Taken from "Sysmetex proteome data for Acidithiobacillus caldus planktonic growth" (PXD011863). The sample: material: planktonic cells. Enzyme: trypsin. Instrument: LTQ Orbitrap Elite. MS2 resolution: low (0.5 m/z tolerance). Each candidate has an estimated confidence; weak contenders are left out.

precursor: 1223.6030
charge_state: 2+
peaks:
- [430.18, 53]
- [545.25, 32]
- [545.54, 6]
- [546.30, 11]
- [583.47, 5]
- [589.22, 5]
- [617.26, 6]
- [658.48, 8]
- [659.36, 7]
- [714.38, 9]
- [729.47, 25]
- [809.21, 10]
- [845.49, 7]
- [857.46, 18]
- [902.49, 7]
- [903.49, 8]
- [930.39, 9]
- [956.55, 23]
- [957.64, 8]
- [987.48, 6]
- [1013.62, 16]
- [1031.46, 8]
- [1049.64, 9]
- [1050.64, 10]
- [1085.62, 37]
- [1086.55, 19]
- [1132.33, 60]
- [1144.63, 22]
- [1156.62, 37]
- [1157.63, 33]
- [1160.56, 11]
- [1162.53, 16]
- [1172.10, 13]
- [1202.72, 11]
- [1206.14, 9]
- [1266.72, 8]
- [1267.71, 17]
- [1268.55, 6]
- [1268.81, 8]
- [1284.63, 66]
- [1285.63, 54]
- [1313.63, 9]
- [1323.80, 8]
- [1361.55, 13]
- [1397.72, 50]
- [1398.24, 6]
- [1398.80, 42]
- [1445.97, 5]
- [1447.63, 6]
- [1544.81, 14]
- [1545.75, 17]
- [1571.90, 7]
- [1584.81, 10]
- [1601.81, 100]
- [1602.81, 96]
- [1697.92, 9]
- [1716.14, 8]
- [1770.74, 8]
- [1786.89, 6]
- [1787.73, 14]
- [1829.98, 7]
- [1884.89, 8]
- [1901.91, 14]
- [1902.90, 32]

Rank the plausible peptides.
STLAEDDIGFIQAEVQALDPDAK
Conf.: high
Lower-ranked matches: -

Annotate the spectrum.
430.18: y4
545.25: y5
658.48: y6
729.47: y7
857.46: y8
956.55: y9
1085.62: y10
1156.62: y11
1284.63: y12
1397.72: y13
1544.81: y14
1601.81: y15
1829.98: y17
617.26: b6
845.49: b8
902.49: b9
1049.64: b10
1162.53: b11
1361.55: b13
1901.91: b18
1266.72: y12-H2O
1267.71: y12-NH3
1584.81: y15-NH3
1697.92: y16-NH3
714.38: b7-H2O
1031.46: b10-H2O
1144.63: b11-H2O
1571.90: b15-H2O
1770.74: b17-H2O
1884.89: b18-NH3
589.22: a6
957.64: y9 13C
1086.55: y10 13C
1157.63: y11 13C
1268.55: y12-NH3 13C
1285.63: y12 13C
1602.81: y15 13C